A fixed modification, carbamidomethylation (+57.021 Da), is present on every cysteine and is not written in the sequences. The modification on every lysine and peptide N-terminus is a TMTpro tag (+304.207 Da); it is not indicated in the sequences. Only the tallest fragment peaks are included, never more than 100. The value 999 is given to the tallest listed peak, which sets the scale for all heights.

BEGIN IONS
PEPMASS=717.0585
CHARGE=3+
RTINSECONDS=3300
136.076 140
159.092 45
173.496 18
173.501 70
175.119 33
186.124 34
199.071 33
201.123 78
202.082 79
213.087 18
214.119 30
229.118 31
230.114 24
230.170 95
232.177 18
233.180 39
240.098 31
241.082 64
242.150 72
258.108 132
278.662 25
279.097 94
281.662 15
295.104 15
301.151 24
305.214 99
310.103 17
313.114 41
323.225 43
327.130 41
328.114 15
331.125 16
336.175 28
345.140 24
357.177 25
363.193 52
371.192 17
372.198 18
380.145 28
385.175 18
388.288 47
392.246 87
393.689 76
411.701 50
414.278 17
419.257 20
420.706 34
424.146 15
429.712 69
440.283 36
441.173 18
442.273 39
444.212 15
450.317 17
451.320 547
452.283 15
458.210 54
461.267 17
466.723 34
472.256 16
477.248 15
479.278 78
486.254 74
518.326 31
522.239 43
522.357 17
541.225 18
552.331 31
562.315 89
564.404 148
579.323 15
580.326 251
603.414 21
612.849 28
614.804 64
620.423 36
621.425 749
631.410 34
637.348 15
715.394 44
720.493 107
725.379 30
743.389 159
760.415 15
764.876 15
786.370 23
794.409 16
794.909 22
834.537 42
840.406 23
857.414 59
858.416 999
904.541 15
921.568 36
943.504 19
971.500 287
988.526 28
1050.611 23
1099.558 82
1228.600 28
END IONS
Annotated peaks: {"451.320": "y1 +K", "564.404": "y2 +L", "621.425": "y3 +G", "720.493": "y4 +V", "834.537": "y5 +N", "921.568": "y6 +S", "1050.611": "y7 +E", "392.246": "b1 +S", "479.278": "b2 +S", "580.326": "b3 +T", "743.389": "b4 +Y", "858.416": "b5 +D", "971.500": "b6 +L", "1099.558": "b7 +Q", "1228.600": "b8 +E", "603.414": "y3-18", "904.541": "y6-17", "452.283": "y6-18^2+", "461.267": "b2-18", "562.315": "b3-18", "725.379": "b4-18", "840.406": "b5-18", "552.331": "a3", "715.394": "a4", "943.504": "a6", "186.124": "internal NV-28", "201.123": "internal DL-28", "202.082": "internal SN", "214.119": "internal NV", "229.118": "internal DL", "230.114": "internal QE-28", "240.098": "internal QE-18", "242.150": "internal LQ", "258.108": "internal QE", "279.097": "internal YD", "301.151": "internal SNV", "313.114": "internal ESN-18", "327.130": "internal QES-18", "331.125": "internal ESN", "345.140": "internal QES", "357.177": "internal DLQ", "371.192": "internal LQE", "380.145": "internal TYD", "136.076": "immonium Y", "305.214": "intact tag"}
Best match: SSTYDLQESNVGLK
ID confidence: near certain
Modifications: only the fixed ones
Chemical formula: C81[13C]14H155N19[15N]4O32
Mass error: -1.1 ppm
Intensity explained: 73%
Protein's organism: Rattus norvegicus
Observed mass: 2148.154 Da
Residues whose order the peaks leave open: none

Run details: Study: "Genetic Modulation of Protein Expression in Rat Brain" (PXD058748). This one is from Rattus norvegicus. Sample conditions: material: whole brain. The peptides come from proteins digested with trypsin. Instrument: Orbitrap Fusion; fragmentation: HCD.